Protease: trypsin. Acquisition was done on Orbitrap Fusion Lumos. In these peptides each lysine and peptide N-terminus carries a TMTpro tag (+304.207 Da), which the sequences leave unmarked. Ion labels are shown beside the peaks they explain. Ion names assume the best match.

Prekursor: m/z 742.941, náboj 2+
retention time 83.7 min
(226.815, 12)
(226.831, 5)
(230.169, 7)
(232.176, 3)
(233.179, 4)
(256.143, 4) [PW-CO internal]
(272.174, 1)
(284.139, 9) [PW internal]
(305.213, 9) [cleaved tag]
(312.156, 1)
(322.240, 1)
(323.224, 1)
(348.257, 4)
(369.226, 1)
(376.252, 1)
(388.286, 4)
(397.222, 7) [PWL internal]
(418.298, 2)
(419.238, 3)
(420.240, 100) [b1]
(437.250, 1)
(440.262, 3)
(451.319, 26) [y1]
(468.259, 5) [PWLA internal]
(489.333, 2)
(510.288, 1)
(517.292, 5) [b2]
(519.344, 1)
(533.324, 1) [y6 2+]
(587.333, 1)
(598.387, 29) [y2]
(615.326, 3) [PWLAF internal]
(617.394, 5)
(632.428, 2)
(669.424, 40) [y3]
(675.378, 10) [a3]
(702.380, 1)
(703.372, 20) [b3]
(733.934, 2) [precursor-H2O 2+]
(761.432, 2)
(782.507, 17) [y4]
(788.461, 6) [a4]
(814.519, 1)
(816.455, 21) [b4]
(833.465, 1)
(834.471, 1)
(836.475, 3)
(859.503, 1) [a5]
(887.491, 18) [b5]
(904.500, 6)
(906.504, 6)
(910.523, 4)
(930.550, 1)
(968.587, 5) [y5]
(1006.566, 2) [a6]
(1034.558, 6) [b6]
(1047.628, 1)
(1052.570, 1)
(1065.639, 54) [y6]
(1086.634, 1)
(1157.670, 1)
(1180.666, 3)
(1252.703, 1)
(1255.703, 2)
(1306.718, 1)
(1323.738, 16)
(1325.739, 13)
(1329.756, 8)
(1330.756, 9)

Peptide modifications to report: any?
None to report.

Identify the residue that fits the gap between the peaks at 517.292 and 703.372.
The residue matching the gap of 186.080 is tryptophan (W), residue mass 186.079.

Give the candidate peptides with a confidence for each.
#1 DPWLAFK | firm, 99%

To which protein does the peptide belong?
Peptidase C39-like domain-containing protein (Bd1053, Q6MP16), residues 107 to 113.

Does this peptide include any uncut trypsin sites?
None.

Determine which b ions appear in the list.
b1, b2, b3, b4, b5 and b6.